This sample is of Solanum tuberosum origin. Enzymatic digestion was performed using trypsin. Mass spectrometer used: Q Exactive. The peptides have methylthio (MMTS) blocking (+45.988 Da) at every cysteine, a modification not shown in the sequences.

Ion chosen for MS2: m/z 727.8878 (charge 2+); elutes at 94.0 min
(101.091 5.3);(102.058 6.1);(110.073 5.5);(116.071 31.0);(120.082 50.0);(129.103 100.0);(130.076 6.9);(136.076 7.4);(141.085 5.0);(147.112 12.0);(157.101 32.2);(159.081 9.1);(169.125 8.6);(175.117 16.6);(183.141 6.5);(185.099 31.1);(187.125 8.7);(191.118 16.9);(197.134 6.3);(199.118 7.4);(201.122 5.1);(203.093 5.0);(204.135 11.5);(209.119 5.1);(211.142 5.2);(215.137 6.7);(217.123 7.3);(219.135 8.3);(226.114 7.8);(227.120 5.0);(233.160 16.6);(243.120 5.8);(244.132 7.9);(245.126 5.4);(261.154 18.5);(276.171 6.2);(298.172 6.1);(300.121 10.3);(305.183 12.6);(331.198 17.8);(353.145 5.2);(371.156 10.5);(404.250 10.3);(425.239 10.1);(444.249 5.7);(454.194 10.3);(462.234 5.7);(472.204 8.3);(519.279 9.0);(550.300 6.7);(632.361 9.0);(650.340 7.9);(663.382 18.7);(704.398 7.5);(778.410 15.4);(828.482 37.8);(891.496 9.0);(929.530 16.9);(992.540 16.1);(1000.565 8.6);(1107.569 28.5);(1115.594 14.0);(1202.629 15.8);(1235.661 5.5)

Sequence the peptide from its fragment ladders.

A precursor at m/z 727.8878 with charge 2+ means a neutral mass of 1453.761 Da.

y ladder, starting at 19.018 for water plus a proton, read from the C-terminus:
y1 147.112: +128.094 = K
y2 204.135: +57.023 = G
y3 305.183: +101.048 = T
y4 404.250: +99.067 = V
y5 519.279: +115.029 = D
y6 632.361: +113.082 = L/I
y8 828.482: +196.121 = possibly P + V (order not shown)
y9 929.530: +101.048 = T
y10 1000.565: +71.035 = A
y11 1115.594: +115.029 = D
y12 1202.629: +87.035 = S
Delta mass, final y ion to intact peptide (MH+): 252.14 = a gap, not read here

Together the steps give [252.14 Da]SDAT[196.121 Da]LDVTGK, with each open stretch written as its mass. Each L may be isoleucine.

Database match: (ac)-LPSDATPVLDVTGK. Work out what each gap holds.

- (ac)-LP: calculated 252.147, observed 252.14
- PV: calculated 196.121, observed 196.121
The whole peptide comes to 1453.766 Da, against 1453.761 measured.

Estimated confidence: almost certain
Fragment annotation: y1-H2O at 129.103, y8 at 828.482, y9 at 929.530, y12 at 1202.629, y11 at 1115.594, y3 at 305.183, y1 at 147.112, y2 at 204.135, y4 at 404.250, y5 at 519.279, y6 at 632.361, y10 at 1000.565, y13^2 at 650.340